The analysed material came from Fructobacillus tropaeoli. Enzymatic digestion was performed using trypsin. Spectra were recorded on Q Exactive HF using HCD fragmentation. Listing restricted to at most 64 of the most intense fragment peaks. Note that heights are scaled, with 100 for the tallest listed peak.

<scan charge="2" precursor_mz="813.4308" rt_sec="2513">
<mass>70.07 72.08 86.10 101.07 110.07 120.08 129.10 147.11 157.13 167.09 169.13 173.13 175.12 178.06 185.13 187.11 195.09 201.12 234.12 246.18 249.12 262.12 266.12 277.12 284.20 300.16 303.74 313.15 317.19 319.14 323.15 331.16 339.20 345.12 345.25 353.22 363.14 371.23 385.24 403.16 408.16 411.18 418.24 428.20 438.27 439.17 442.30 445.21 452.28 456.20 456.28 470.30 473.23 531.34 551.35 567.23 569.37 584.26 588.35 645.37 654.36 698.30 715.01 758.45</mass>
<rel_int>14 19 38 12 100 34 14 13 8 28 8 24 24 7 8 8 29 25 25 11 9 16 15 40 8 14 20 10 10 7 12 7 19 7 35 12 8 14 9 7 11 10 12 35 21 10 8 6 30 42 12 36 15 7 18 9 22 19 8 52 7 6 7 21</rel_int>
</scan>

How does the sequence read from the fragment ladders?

The precursor at m/z 813.4308 with charge 2+ has a neutral mass of 1624.847 Da.

y series | from C-terminus | start H2O + H+ (19.018):
y1 175.12: +156.10 = R
y3 317.19: +142.07 = possibly A + A
y4 418.24: +101.05 = T
y6 588.35: +170.11 = a mass that would fit A + V, or G + L/I
y7 645.37: +57.02 = G
y8 758.45: +113.08 = L/I
From the last y ion up to MH+: 867.40 = unidentified residues

b ladder as read from the N-terminus, with a proton (1.007) as the base:
b2 262.12: +261.11 = a mass that would fit F + N
b3 319.14: +57.02 = G
b4 456.20: +137.06 = H
b5 584.26: +128.06 = Q
b6 698.30: +114.04 = N

Joining the ladders at b 698.30 and y 758.45: 170.11 = a mass that would fit A + V, or G + L/I

That gives [261.11 Da]GHQN[170.11 Da]LG[170.11 Da]T[142.07 Da]R; these steps do not settle the rest. Any L could be I.

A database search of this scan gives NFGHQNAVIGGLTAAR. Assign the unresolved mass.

- NF: calculated 261.111, observed 261.11
- AV: calculated 170.106, observed 170.11
- GL: calculated 170.106, observed 170.11
- AA: calculated 142.074, observed 142.07
Total: 1624.843 Da calculated, 1624.847 Da from the precursor.

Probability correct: 0.99
Assigned peaks: 175.12 is y1 | 317.19 is y3 | 418.24 is y4 | 588.35 is y6 | 645.37 is y7 | 758.45 is y8 | 654.36 is y13++ | 262.12 is b2 | 319.14 is b3 | 456.20 is b4 | 584.26 is b5 | 698.30 is b6 | 439.17 is b4-NH3 | 567.23 is b5-NH3 | 234.12 is a2 | 428.20 is a4 | 284.20 is internal AVI | 323.15 is internal GHQ | 72.08 is imm. V | 86.10 is imm. L/I | 101.07 is imm. Q | 110.07 is imm. H | 120.08 is imm. F